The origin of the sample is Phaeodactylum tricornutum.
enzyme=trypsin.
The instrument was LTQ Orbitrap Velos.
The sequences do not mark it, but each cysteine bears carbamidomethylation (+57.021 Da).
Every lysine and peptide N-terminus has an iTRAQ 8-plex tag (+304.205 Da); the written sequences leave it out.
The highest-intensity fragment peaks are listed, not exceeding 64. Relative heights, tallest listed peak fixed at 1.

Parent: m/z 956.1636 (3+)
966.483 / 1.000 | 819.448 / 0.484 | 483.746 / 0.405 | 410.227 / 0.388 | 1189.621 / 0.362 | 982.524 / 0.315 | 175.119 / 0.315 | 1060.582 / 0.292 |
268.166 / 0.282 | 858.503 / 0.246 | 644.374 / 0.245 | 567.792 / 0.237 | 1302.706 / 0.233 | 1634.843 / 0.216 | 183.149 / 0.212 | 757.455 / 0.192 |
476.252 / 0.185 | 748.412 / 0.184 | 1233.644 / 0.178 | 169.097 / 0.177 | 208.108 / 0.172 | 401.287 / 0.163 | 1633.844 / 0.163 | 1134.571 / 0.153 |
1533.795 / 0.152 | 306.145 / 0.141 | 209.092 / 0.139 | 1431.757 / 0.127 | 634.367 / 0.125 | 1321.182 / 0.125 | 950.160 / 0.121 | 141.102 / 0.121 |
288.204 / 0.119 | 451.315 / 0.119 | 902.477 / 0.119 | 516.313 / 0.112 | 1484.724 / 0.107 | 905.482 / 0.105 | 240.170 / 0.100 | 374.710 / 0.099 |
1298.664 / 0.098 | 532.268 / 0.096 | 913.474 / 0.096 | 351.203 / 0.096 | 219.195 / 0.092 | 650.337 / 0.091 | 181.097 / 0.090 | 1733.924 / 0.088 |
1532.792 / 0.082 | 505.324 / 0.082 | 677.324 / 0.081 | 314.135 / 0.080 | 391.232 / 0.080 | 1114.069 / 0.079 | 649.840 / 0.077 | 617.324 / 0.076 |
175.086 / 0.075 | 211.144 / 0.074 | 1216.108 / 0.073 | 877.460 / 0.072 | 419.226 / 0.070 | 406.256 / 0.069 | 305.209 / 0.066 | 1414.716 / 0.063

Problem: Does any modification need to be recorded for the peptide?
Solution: Yes. To be listed: oxidation on M6 and oxidation on W15.

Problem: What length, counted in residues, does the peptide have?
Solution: 22 amino acid residues.

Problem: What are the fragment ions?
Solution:
b6 966.483
b5 819.448
y9 1189.621
y1 175.119
y8 1060.582
int PAV 268.166
y7 858.503
y5 644.374
y10 1302.706
y13 isotope 1634.843
y6 757.455
b4 748.412
b9 1233.644
int PA 169.097
y3 401.287
y13 1633.844
b8 1134.571
y11 1431.757
b3 634.367
p-H2O 3+ 950.160
int PA-CO 141.102
y2 288.204
y15 2+ 902.477
y4 516.313
y12 1532.792
b2 505.324
b1 406.256
y11-NH3 1414.716

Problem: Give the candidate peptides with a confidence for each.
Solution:
* TVENAM(+15.99)PAVTTELEW(+15.99)TIQDLLR | 90%

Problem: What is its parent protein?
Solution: Ribosomal protein/NADH dehydrogenase domain-containing protein (PHATRDRAFT_44596, B7FUM1), residues 52 to 73.

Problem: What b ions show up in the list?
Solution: b1, b2, b3, b4, b5, b6, b8 and b9.

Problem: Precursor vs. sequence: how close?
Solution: -1.6 ppm, based on a calculated m/z of 956.1652.

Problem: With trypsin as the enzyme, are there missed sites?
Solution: None present.